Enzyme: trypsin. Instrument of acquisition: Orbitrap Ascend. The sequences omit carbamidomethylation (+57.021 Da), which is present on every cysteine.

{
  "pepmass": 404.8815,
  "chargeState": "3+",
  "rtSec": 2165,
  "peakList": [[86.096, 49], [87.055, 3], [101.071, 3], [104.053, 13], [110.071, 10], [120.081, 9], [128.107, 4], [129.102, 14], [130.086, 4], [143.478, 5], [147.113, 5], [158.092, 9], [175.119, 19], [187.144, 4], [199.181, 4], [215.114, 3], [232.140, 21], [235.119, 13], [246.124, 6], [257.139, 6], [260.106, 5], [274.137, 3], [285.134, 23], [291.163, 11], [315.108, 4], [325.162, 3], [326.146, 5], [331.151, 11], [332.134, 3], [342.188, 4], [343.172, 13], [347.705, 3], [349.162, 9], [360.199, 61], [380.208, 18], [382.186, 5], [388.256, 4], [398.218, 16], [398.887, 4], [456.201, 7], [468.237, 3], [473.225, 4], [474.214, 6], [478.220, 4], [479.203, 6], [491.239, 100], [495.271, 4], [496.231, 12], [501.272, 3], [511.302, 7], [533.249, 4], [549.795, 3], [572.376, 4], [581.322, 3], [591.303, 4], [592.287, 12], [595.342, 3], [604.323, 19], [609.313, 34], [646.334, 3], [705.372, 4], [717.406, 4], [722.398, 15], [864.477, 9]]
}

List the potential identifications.
NPHFLIMQGR (0.99)

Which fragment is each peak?
y1 (175.119); y2 (232.140); y3 (360.199); y4 (491.239); y4++ (246.124); y5 (604.323); y6 (717.406); y7 (864.477); y8++ (501.272); y9++ (549.795); b3 (349.162); b4 (496.231); b5 (609.313); b6 (722.398); y1-NH3 (158.092); y2-NH3 (215.114); y3-H2O (342.188); y3-NH3 (343.172); y4-H2O (473.225); y4-NH3 (474.214); b3-H2O (331.151); b3-NH3 (332.134); b4-H2O (478.220); b4-NH3 (479.203); b5-H2O (591.303); b5-NH3 (592.287); b6-NH3 (705.372); a1 (87.055); a4 (468.237); a5 (581.322); internal PH (235.119); internal HF-CO (257.139); internal MQ (260.106); internal HF (285.134); internal PHF (382.186); internal HFL (398.218); internal PHFL (495.271); internal HFLI (511.302); L/I immonium (86.096); Q immonium (101.071); M immonium (104.053); H immonium (110.071); F immonium (120.081)

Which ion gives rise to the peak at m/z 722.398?
The identity of the m/z 722.398 peak is b6: the first 6 residues (NPHFLI), charge 1+.

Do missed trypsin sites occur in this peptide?
None.